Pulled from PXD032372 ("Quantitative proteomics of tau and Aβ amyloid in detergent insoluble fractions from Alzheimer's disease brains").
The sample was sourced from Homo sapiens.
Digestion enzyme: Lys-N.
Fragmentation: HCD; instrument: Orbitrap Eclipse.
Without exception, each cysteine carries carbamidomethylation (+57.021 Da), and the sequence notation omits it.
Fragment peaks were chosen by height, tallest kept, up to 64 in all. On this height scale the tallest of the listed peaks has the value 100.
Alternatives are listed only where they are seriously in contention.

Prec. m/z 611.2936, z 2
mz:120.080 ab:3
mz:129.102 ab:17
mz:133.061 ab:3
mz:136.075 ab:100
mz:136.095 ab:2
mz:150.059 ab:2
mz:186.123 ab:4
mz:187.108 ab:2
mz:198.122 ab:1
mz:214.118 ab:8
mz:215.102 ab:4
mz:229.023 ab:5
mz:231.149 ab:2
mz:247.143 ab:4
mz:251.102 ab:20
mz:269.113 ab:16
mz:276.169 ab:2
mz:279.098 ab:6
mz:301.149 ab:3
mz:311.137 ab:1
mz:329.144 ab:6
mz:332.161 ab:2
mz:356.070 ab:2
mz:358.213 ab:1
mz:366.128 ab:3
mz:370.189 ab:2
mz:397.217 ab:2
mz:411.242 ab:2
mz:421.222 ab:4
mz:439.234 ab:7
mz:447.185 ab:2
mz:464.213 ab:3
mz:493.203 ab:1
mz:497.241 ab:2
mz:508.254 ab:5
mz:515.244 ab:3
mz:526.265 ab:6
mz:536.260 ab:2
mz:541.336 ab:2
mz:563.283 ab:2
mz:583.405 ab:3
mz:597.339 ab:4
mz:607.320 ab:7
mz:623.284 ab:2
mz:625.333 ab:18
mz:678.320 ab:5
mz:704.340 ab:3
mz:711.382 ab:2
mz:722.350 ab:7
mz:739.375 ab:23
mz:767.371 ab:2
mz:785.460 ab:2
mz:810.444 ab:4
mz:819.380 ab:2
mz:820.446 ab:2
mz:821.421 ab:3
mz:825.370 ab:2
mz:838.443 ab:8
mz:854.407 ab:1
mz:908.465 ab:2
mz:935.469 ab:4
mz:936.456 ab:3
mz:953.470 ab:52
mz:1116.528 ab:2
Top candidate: KFYSVNVDYS, probability 0.99
Modifications: none
Matched intensity: 80%
Bond coverage: 8 of 9
Species: Homo sapiens
Observed mass: 1220.573 Da
Residues the ladder does not order: K1-F2
Identified fragments:
m/z 120.080: F immonium
m/z 136.075: Y immonium
m/z 186.123: internal VN-CO
m/z 187.108: internal SV
m/z 214.118: internal VN
m/z 215.102: internal VD
m/z 251.102: y2-H2O
m/z 269.113: y2
m/z 276.169: b2
m/z 279.098: internal DY
m/z 301.149: internal SVN
m/z 311.137: internal FY
m/z 329.144: internal NVD
m/z 366.128: y3-H2O
m/z 370.189: b6^2
m/z 411.242: a3
m/z 421.222: b3-H2O
m/z 439.234: b3
m/z 464.213: internal YSVN
m/z 497.241: internal FYSV
m/z 508.254: b4-H2O
m/z 526.265: b4
m/z 597.339: a5
m/z 607.320: b5-H2O
m/z 625.333: b5
m/z 711.382: a6
m/z 722.350: b6-NH3
m/z 739.375: b6
m/z 810.444: a7
m/z 821.421: b7-NH3
m/z 838.443: b7
m/z 953.470: b8
m/z 1116.528: b9